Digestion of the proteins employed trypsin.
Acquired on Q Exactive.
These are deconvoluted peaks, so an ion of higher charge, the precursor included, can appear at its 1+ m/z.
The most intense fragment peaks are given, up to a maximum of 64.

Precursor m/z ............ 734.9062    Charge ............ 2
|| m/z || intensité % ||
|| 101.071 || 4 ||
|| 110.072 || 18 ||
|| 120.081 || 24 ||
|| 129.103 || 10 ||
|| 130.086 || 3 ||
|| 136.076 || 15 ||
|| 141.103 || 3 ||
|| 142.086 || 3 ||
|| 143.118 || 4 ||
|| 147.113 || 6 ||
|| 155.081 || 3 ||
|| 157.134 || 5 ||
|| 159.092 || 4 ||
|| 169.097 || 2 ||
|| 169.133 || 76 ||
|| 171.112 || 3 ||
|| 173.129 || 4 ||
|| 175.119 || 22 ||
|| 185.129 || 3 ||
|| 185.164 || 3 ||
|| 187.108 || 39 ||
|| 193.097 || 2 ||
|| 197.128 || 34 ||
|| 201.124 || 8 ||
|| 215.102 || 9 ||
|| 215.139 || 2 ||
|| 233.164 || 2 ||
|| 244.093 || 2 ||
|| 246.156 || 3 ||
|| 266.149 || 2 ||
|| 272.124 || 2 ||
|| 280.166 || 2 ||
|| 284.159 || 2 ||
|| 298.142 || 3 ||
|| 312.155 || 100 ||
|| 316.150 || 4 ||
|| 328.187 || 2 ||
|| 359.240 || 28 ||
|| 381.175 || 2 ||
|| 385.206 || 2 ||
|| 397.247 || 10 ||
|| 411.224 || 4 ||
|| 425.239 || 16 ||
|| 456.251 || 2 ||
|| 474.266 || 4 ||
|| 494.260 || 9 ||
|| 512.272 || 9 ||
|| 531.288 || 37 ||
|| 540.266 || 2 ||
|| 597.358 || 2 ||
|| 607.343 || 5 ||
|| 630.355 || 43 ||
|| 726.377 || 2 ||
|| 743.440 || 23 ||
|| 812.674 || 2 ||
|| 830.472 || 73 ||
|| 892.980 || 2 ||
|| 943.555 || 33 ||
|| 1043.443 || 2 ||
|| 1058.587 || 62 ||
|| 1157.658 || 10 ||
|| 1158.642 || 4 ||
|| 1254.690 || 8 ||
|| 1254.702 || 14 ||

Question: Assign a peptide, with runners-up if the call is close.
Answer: DVPVDLSIVGDIAR (99%)

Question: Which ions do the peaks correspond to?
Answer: 175.12 -> y_1, 246.16 -> y_2, 359.24 -> y_3, 474.27 -> y_4, 531.29 -> y_5, 630.36 -> y_6, 743.44 -> y_7, 830.47 -> y_8, 943.56 -> y_9, 1058.59 -> y_10, 1157.66 -> y_11, 1254.70 -> y_12, 215.10 -> b_2, 312.16 -> b_3, 411.22 -> b_4, 456.25 -> y_4-H2O, 187.11 -> a_2, 284.16 -> a_3, 157.13 -> internal IA-CO, 169.13 -> internal VP-CO, 173.13 -> internal LS-CO, 185.13 -> internal IA, 197.13 -> internal VP, 201.12 -> internal LS, 272.12 -> internal VGD, 298.14 -> internal DLS-H2O, 316.15 -> internal DLS, 328.19 -> internal VDL, 385.21 -> internal IVGD, 425.24 -> internal PVDL, 512.27 -> internal PVDLS